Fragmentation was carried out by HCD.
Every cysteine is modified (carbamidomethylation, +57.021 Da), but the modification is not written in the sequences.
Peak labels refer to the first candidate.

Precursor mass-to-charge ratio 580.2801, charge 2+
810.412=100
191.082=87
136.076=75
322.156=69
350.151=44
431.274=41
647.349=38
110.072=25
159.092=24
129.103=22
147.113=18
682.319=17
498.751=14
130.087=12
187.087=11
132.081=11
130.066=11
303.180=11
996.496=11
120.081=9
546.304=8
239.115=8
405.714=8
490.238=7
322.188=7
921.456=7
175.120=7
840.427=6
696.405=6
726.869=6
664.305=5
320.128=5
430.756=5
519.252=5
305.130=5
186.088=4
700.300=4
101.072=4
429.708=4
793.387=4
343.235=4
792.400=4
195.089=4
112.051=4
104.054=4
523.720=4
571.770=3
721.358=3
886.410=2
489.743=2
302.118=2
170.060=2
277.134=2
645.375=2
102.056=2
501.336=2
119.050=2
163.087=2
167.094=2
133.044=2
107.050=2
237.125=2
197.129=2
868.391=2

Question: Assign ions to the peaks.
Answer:
  101.072 immonium Q
  129.103 y1-H2O
  130.087 y1-NH3
  136.076 immonium Y
  147.113 y1
  159.092 immonium W
  322.156 a2
  350.151 b2
  405.714 y6(2+)
  431.274 y3
  489.743 y7-H2O(2+)
  490.238 y7-NH3(2+)
  498.751 y7(2+)
  546.304 y4
  571.770 precursor-NH3(2+)
  647.349 y5
  792.400 y6-H2O
  793.387 y6-NH3
  810.412 y6
  996.496 y7

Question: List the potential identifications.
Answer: YWYTDQRK
Est. probability: 99%
Other possibilities: none in contention

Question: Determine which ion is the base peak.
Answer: m/z 810.412 = y6; the last 6 residues (YTDQRK), charge 1+.

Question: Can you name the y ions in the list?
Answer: y1, y3, y4, y5, y6 and y7.

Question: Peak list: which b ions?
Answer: b2.

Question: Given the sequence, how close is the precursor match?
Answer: The deviation from the calculated m/z of 580.2802 is -0.1 ppm.